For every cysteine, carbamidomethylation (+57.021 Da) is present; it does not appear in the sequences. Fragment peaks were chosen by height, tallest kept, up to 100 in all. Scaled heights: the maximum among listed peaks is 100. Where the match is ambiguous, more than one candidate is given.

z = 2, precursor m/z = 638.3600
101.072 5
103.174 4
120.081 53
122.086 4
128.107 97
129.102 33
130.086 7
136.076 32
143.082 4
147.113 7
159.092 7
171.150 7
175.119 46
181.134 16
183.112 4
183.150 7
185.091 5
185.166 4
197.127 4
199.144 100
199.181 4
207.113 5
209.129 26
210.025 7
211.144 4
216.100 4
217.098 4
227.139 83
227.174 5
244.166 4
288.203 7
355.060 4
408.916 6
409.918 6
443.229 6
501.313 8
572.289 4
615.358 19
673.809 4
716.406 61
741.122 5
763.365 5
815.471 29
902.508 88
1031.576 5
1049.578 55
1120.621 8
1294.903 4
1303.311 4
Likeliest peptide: (+42.01)-LAFSVTNNVIR, 0.90
Theoretical neutral mass: 1274.6983 Da | Mass error: +5.6 ppm | Intensity explained: 76% | Species: Homo sapiens | Residues whose order the peaks leave open: N8-V9
Identified fragments: 120.081 = imm(F), 128.107 = a1, 175.119 = y1, 199.144 = a2, 209.129 = b2-H2O, 216.100 = int(TN), 227.139 = b2, 288.203 = y2, 443.229 = b4-H2O, 501.313 = y4, 615.358 = y5, 716.406 = y6, 815.471 = y7, 902.508 = y8, 1031.576 = y9-H2O, 1049.578 = y9, 1120.621 = y10

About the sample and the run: Sampled organism(s): Homo sapiens. Experimental condition: material: ejaculated spermatozoa. Enzyme used for proteolysis: trypsin. The experiment used HCD for fragmentation.